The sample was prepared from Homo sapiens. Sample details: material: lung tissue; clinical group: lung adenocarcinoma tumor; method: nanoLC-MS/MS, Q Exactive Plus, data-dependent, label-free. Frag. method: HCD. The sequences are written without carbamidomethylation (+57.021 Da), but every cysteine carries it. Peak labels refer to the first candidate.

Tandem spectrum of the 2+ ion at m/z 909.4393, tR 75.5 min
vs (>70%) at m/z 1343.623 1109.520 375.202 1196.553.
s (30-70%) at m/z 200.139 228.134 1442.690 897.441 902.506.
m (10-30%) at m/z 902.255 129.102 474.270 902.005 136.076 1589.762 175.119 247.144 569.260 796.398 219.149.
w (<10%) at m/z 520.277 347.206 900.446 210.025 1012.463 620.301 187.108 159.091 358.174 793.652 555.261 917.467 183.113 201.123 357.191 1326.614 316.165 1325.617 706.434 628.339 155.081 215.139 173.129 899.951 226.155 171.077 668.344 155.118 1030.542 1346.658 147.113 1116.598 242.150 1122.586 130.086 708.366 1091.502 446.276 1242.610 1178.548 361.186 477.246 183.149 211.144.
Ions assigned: 175.12 = y1; 569.26 = y5; 668.34 = y6; 796.40 = y8; 897.44 = y9; 1012.46 = y10; 1109.52 = y11; 555.26 = y11²⁺; 1196.55 = y12; 1343.62 = y13; 1442.69 = y14; 1589.76 = y15; 228.13 = b2; 375.20 = b3; 474.27 = b4; 708.37 = b6; 1091.50 = y11-H2O; 1178.55 = y12-H2O; 1325.62 = y13-H2O; 357.19 = b3-H2O; 358.17 = b3-NH3; 200.14 = a2; 347.21 = a3; 446.28 = a4; 899.95 = p-H2O²⁺; 187.11 = int. VS; 219.15 = int. FV-CO; 247.14 = int. FV; 136.08 = immonium Y; 900.45 = p-H2O²⁺ M+1; 1326.61 = y13-H2O M+1
Plausible peptides: {"NLFVFSPDTGAVSGSYR via the M+1 peak": "high, 90%"}
Elemental formula: C82H121N21O26
Theoretical neutral mass: 1815.8792 Da
Bond coverage: 11 of 16
Protein match: Alpha-L-iduronidase (IDUA, P35475)
Residues: 603-619
Protein's organism: Homo sapiens
Measured neutral mass: 1816.864 Da (M+1 peak)
Residues the ladder does not order: N1-L2, G10-A11, S13-Y16